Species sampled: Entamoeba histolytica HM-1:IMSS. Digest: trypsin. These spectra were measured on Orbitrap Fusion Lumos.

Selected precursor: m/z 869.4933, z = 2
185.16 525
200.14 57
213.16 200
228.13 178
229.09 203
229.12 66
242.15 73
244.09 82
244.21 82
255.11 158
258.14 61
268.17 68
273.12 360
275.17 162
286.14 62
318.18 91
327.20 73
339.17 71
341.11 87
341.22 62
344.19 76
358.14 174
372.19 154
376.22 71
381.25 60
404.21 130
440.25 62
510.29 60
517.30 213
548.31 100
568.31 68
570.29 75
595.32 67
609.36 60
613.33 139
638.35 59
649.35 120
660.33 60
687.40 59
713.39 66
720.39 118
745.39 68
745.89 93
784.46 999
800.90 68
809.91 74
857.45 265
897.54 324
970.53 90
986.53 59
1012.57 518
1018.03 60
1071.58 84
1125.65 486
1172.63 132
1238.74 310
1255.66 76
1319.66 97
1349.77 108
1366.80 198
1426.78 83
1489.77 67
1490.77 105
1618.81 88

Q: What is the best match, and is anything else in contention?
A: GSQVQLLDLPGIIEGAK
ID confidence: 99%

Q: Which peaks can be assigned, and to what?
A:
- 275.17: y3
- 404.21: y4
- 517.30: y5
- 687.40: y7
- 784.46: y8
- 897.54: y9
- 1012.57: y10
- 1125.65: y11
- 1238.74: y12
- 1366.80: y13
- 273.12: b3
- 372.19: b4
- 613.33: b6
- 200.14: y2-H2O
- 258.14: y3-NH3
- 1349.77: y13-NH3
- 255.11: b3-H2O
- 595.32: b6-H2O
- 344.19: a4
- 228.13: QV internal
- 229.12: LD internal
- 242.15: QL internal
- 268.17: LPG internal
- 341.22: VQL internal
- 381.25: LPGI internal
- 510.29: PGIIE internal
Likely co-fragmented peptide: VINNEFGIVEGLM[Oxidation]TTIHATTATQK/3 at m/z 868.78, with b2 213.16, b3 327.20, y3 376.22, y5 548.31, b5 570.29, y6 649.35, y7 720.39, y8 857.45, y9 970.53, b9 986.53, y10 1071.58, y11 1172.63, y12 1319.66, y14 1489.77, y15 1618.81